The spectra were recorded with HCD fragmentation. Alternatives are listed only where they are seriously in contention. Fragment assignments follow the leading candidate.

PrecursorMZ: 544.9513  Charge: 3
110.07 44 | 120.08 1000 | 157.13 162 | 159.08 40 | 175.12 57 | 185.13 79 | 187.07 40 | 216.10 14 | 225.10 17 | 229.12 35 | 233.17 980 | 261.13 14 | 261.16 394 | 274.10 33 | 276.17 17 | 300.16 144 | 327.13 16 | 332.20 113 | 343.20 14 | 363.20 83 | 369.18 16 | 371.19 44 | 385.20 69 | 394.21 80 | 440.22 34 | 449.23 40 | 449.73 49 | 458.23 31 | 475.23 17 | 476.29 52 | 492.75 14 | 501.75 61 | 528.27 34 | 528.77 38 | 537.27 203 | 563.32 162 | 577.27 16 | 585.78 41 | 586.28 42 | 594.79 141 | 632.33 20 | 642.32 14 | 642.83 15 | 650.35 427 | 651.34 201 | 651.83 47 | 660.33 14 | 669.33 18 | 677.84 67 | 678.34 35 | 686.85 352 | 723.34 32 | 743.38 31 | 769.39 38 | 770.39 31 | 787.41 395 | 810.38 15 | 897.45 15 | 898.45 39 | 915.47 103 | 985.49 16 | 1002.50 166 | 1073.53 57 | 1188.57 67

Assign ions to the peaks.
{"175.12": "y1 +R", "276.17": "y2 +T", "363.20": "y3 +S", "476.29": "y4 +L", "563.32": "y5 +S", "650.35": "y6 +S", "787.41": "y7 +H", "394.21": "y7²⁺", "915.47": "y8 +Q", "1002.50": "y9 +S", "501.75": "y9²⁺", "1073.53": "y10 +A", "537.27": "y10²⁺", "1188.57": "y11 +D", "594.79": "y11²⁺", "686.85": "y13²⁺ +AL", "743.38": "y14²⁺ +L", "261.16": "b2 +FL", "332.20": "b3 +A", "632.33": "y6-H2O", "769.39": "y7-H2O", "770.39": "y7-NH3", "385.20": "y7-H2O²⁺", "897.45": "y8-H2O", "898.45": "y8-NH3", "449.23": "y8-H2O²⁺", "449.73": "y8-NH3²⁺", "492.75": "y9-H2O²⁺", "528.27": "y10-H2O²⁺", "585.78": "y11-H2O²⁺", "642.32": "y12-H2O²⁺", "677.84": "y13-H2O²⁺", "678.34": "y13-NH3²⁺", "233.17": "a2", "157.13": "LA-CO internal", "159.08": "AS internal", "185.13": "LA internal", "187.07": "DA internal", "216.10": "SQ internal", "225.10": "HS internal", "229.12": "LD internal", "274.10": "DAS internal", "300.16": "ALD internal", "371.19": "ALDA internal", "110.07": "H immonium", "120.08": "F immonium", "528.77": "y10-H2O²⁺ 13C", "586.28": "y11-H2O²⁺ 13C", "642.83": "y12-H2O²⁺ 13C"}

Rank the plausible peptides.
- FLALDASQHSSLSTR - 0.99

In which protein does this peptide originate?
Thioredoxin domain-containing protein 15 (TXNDC15, Q96J42), residues 242 to 256.

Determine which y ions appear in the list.
y1, y2, y3, y4, y5, y6, y7, y8, y9, y10, y11, y13 and y14.